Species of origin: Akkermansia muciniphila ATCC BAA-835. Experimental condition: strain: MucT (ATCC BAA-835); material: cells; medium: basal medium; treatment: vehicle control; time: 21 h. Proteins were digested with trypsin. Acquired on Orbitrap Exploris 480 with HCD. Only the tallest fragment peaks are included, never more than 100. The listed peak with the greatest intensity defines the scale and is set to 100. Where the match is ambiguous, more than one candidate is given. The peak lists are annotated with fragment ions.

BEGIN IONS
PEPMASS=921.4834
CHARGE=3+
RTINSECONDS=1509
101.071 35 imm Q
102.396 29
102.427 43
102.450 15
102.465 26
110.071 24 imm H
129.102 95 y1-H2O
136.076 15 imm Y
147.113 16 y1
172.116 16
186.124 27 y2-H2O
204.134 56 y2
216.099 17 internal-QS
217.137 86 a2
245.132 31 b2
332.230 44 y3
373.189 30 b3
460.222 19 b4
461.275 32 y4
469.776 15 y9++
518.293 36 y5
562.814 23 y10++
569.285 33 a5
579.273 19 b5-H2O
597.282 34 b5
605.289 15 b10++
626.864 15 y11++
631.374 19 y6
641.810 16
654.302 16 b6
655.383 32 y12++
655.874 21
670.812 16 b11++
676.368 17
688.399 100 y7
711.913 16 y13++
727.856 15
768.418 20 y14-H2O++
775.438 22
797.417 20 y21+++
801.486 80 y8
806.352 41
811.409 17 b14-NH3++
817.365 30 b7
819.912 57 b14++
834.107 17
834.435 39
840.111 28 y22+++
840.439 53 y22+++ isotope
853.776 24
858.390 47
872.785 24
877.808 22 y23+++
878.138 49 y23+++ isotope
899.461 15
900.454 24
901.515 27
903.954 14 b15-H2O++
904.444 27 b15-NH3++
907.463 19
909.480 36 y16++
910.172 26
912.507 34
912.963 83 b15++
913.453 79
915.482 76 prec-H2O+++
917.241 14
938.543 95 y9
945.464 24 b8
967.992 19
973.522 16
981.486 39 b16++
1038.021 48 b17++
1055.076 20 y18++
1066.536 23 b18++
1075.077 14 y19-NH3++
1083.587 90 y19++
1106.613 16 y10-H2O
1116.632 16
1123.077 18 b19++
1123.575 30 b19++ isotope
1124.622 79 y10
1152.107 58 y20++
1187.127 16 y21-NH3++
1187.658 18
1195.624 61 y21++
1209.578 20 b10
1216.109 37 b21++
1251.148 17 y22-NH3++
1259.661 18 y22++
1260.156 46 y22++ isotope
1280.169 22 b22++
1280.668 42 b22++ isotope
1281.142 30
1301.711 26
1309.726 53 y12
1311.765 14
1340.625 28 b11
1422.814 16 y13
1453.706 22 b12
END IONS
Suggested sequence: MLQSHGYKTYMIGKWHLGLGEKGK (99%)
Elemental formula: C126H196N34O32S2 | Calculated monoisotopic mass: 2761.4196 Da | Error: +3.2 ppm | Matched intensity: 76% | Cleavages seen: 22 of 23 | Measured neutral mass: 2761.428 Da
Probably mixed in: GTVLAVNASKGTVIVEGAR (2+), giving y9 901.515, y11 1116.632, y13 1301.711, b14 1311.765